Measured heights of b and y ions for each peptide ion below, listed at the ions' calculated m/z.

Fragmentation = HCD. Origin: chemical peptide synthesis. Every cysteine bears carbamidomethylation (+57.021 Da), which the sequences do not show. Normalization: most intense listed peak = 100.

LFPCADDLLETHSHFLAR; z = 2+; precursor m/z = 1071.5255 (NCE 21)
(175.119,3) <y1>
(246.156,2) <y2>
(261.160,2) <b2>
(359.240,2) <y3>
(506.309,2) <y4>
(704.307,2) <b6>
(719.875,2) <y12++>
(730.399,3) <y6>
(819.334,3) <b7>
(867.458,5) <y7>
(932.418,6) <b8>
(941.449,100) <y16++>
(968.506,7) <y8>
(1014.983,6) <y17++>
(1045.502,2) <b9>
(1097.549,6) <y9>
(1174.545,2) <b10>
(1210.633,5) <y10>
(1275.593,2) <b11>
(1323.717,6) <y11>
(1438.744,2) <y12>
(1881.891,2) <y16>

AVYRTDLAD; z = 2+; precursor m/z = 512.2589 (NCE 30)
(134.045,48) <y1>
(171.113,17) <b2>
(205.082,34) <y2>
(353.680,6) <b6++>
(410.222,3) <b7++>
(445.740,5) <b8++>
(490.277,4) <b4>
(690.342,5) <y6>
(706.352,71) <b6>
(819.436,100) <b7>
(853.405,60) <y7>
(890.473,36) <b8>
(952.473,3) <y8>

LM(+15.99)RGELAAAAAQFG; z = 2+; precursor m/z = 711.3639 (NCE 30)
(223.108,31) <y2>
(351.166,10) <y3>
(394.210,5) <b7++>
(417.228,2) <b3>
(422.203,2) <y4>
(429.729,41) <b8++>
(465.247,100) <b9++>
(493.241,2) <y5>
(500.766,77) <b10++>
(536.284,18) <b11++>
(600.314,4) <b12++>
(603.292,6) <b5>
(673.848,7) <b13++>
(716.376,6) <b6>
(787.413,11) <b7>
(858.450,20) <b8>
(929.487,28) <b9>
(1000.524,25) <b10>
(1071.562,34) <b11>
(1199.620,18) <b12>

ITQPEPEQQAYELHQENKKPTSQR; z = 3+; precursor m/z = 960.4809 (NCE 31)
(175.119,8) <y1>
(215.139,7) <b2>
(303.178,2) <y2>
(343.198,5) <b3>
(390.210,3) <y3>
(588.310,56) <y5>
(608.326,3) <y10++>
(676.855,9) <y11++>
(716.405,17) <y6>
(733.397,7) <y12++>
(797.918,7) <y13++>
(844.500,5) <y7>
(879.450,14) <y14++>
(914.969,16) <y15++>
(958.543,9) <y8>
(978.998,10) <y16++>
(1043.027,14) <y17++>
(1087.585,9) <y9>
(1107.549,5) <y18++>
(1156.075,100) <y19++>
(1215.644,14) <y10>
(1220.596,7) <y20++>
(1269.123,91) <y21++>
(1352.703,13) <y11>
(1465.787,8) <y12>
(1757.893,3) <y14>
(1828.930,2) <y15>

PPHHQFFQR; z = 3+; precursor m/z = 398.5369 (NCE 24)
(175.119,6) <y1>
(195.113,3) <b2>
(225.627,2) <y3++>
(235.119,31) <b4++>
(299.148,21) <b5++>
(303.178,8) <y2>
(332.172,8) <b3>
(363.190,3) <y5++>
(372.682,5) <b6++>
(431.720,26) <y6++>
(450.246,26) <y3>
(469.231,20) <b4>
(500.249,34) <y7++>
(548.775,100) <y8++>
(597.314,38) <y4>
(725.373,21) <y5>
(862.432,28) <y6>

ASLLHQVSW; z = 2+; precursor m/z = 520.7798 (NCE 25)
(159.076,10) <b2>
(205.097,86) <y1>
(272.160,4) <b3>
(292.129,100) <y2>
(375.219,3) <b7++>
(385.245,1) <b4>
(391.198,1) <y3>
(418.735,11) <b8++>
(441.745,6) <y7++>
(485.261,2) <y8++>
(519.256,2) <y4>
(522.303,10) <b5>
(650.362,26) <b6>
(656.315,9) <y5>
(749.430,97) <b7>
(769.399,12) <y6>
(836.462,95) <b8>
(882.483,13) <y7>
(969.515,5) <y8>

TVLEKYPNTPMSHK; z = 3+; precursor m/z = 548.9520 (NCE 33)
(147.113,11) <y1>
(201.123,50) <b2>
(284.172,7) <y2>
(300.152,5) <y5++>
(314.207,2) <b3>
(456.224,9) <y8++>
(502.244,6) <y4>
(537.755,9) <y9++>
(599.297,43) <y5>
(601.803,18) <y10++>
(666.324,10) <y11++>
(700.345,11) <y6>
(722.866,40) <y12++>
(734.408,6) <b6>
(814.388,6) <y7>
(911.440,100) <y8>
(1074.504,25) <y9>
(1202.599,4) <y10>

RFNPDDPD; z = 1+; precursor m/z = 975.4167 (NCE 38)
(231.098,12) <y2>
(304.177,9) <b2>
(346.124,7) <y3>
(418.220,11) <b3>
(515.273,5) <b4>
(630.299,60) <b5>
(745.326,100) <b6>